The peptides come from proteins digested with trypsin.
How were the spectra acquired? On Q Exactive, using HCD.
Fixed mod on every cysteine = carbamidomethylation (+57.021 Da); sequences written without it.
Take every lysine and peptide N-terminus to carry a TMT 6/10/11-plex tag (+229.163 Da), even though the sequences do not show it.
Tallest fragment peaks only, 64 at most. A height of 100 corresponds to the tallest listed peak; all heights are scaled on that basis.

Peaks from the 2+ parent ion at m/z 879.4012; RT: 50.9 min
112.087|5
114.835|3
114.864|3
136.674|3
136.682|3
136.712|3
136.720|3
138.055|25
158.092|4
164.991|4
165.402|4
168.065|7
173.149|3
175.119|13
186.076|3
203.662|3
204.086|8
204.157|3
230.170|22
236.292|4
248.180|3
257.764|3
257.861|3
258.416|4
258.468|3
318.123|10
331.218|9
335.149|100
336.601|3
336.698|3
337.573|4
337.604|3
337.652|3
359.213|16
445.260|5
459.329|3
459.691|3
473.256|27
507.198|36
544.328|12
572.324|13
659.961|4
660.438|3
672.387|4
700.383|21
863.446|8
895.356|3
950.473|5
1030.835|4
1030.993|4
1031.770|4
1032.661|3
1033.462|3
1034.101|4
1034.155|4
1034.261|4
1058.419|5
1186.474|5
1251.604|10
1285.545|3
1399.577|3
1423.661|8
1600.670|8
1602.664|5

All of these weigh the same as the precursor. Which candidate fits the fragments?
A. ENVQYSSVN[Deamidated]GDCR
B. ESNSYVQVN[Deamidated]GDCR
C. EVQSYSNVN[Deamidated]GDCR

A, which is ENVQYSSVN[Deamidated]GDCR. Ion types: b and y; matched: 16 for A, 7 for B and 7 for C.

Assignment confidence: very high
Fragment annotation:
y2	335.149
y4	507.198
b2	473.256
whole tag	230.170
b4	700.383
b1	359.213
b3	572.324
y1	175.119
a3	544.328
b9	1251.604
y2-NH3	318.123
a1	331.218
b11	1423.661
b5	863.446
a2	445.260
b6	950.473
y9	1058.419
y10	1186.474
immonium R-NH3	112.087
y1-NH3	158.092
a4	672.387
y11	1285.545
y8	895.356
y12	1399.577